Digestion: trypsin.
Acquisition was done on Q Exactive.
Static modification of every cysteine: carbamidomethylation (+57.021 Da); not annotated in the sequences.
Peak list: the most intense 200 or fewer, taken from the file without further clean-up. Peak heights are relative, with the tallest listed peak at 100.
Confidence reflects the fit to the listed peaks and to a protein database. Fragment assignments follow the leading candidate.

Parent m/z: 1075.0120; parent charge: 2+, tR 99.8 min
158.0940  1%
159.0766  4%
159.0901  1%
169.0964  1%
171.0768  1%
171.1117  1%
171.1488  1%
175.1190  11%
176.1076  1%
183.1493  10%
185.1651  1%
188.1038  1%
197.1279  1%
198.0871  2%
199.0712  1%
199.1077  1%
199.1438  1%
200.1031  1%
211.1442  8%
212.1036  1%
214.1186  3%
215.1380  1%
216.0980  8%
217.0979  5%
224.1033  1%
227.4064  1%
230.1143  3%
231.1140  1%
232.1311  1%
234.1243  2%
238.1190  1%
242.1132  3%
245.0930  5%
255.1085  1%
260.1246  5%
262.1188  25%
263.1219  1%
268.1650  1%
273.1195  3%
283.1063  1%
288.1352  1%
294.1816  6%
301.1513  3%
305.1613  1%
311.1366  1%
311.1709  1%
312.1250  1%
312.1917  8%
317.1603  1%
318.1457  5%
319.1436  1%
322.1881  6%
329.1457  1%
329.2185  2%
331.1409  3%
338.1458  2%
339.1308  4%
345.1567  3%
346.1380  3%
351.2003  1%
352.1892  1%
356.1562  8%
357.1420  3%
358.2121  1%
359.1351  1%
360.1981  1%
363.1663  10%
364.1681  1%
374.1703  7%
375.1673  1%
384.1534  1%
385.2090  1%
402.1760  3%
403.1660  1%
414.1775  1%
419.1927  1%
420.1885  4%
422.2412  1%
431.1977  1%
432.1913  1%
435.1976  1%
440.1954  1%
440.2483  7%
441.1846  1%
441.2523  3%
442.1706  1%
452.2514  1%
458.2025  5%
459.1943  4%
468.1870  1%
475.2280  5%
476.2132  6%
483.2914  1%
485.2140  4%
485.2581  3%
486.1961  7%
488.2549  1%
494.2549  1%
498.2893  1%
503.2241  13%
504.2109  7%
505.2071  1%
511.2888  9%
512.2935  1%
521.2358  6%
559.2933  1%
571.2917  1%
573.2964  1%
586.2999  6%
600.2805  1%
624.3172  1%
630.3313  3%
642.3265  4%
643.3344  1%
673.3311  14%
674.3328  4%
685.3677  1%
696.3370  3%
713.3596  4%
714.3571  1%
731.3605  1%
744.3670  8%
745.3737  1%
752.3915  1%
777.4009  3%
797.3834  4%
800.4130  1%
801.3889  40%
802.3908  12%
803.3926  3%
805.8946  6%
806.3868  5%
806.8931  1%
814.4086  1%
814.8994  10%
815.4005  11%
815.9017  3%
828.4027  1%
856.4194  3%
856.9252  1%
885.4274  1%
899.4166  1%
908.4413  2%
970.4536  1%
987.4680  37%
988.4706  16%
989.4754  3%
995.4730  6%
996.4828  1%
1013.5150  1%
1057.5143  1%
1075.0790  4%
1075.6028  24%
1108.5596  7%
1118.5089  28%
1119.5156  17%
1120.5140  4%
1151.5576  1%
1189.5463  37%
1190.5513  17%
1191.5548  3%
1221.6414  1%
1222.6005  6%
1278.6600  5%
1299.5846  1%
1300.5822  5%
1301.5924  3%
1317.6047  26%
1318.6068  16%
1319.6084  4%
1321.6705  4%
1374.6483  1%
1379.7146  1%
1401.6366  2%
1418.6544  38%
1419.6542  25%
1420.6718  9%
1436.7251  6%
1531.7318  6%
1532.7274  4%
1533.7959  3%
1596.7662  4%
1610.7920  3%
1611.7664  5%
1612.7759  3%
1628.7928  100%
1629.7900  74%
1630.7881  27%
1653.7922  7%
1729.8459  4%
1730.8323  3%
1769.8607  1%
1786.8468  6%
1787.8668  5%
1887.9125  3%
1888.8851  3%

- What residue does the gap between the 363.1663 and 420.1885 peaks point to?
  Observed difference: 57.0222. Matching residue: glycine (G). Residue mass: 57.0215.

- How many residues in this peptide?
  Peptide length = 19 residues.

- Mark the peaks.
  158.0940 → y1-NH3
159.0766 → int(TG)
159.0901 → imm W
171.1117 → int(TP-CO)
175.1190 → y1
183.1493 → int(PL-CO)
188.1038 → int(NT-CO)
197.1279 → int(LT-H2O)
198.0871 → int(NT-H2O)
199.1077 → int(TP)
200.1031 → int(QA)
211.1442 → int(PL)
212.1036 → int(TQ-H2O)
215.1380 → int(LT)
216.0980 → int(NT)
230.1143 → int(TQ)
234.1243 → a2
242.1132 → int(TGT-H2O)
245.0930 → b2-NH3
255.1085 → int(NTG-H2O)
260.1246 → int(TGT)
262.1188 → b2
263.1219 → b2 M+1
273.1195 → int(NTG)
294.1816 → int(TPL-H2O)
301.1513 → int(TQA)
305.1613 → y2-NH3
311.1366 → int(YF)
312.1917 → int(TPL)
322.1881 → y2
331.1409 → int(QAM)
345.1567 → b3-H2O
346.1380 → b3-NH3
363.1663 → b3
364.1681 → b3 M+1
374.1703 → int(NTGT)
402.1760 → b4-H2O
403.1660 → b4-NH3
420.1885 → b4
432.1913 → int(TQAM)
440.2483 → int(PLTQ)
441.2523 → int(PLTQ) M+1
503.2241 → b5-H2O
504.2109 → b5-NH3
511.2888 → int(PLTQA)
512.2935 → int(PLTQA) M+1
521.2358 → b5
586.2999 → y4
600.2805 → b6-H2O
642.3265 → int(PLTQAM)
643.3344 → int(PLTQAM) M+1
673.3311 → y5
674.3328 → y5 M+1
713.3596 → b7-H2O
714.3571 → b7-H2O M+1
744.3670 → y6
745.3737 → y6 M+1
801.3889 → y7
802.3908 → y7 M+1
803.3926 → y7 M+2
805.8946 → y14-H2O²⁺
814.4086 → b8-H2O
814.8994 → y14²⁺
815.4005 → y14²⁺ M+1
815.9017 → y14²⁺ M+2
856.4194 → y15-H2O²⁺
856.9252 → y15-H2O²⁺ M+1
885.4274 → y16-NH3²⁺
987.4680 → y8
988.4706 → y8 M+1
989.4754 → y8 M+2
1013.5150 → b10-H2O
1118.5089 → y9
1119.5156 → y9 M+1
1120.5140 → y9 M+2
1189.5463 → y10
1190.5513 → y10 M+1
1191.5548 → y10 M+2
1299.5846 → y11-H2O
1300.5822 → y11-NH3
1301.5924 → y11-NH3 M+1
1317.6047 → y11
1318.6068 → y11 M+1
1319.6084 → y11 M+2
1401.6366 → y12-NH3
1418.6544 → y12
1419.6542 → y12 M+1
1531.7318 → y13
1532.7274 → y13 M+1
1610.7920 → y14-H2O
1611.7664 → y14-NH3
1612.7759 → y14-NH3 M+1
1628.7928 → y14
1629.7900 → y14 M+1
1630.7881 → y14 M+2
1729.8459 → y15
1786.8468 → y16
1887.9125 → y17

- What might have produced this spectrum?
  FNTGTPLTQAMWGASTYFR - 99%

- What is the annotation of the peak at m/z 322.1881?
  m/z 322.1881 is identified as y2, representing the last 2 residues (FR), charge 1+.

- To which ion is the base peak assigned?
  The peak at m/z 1628.7928 is assigned to y14, which represents the last 14 residues (PLTQAMWGASTYFR), charge 1+.

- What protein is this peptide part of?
  Uncharacterized protein (MXAN_1365, Q1DCK1), residues 299 to 317.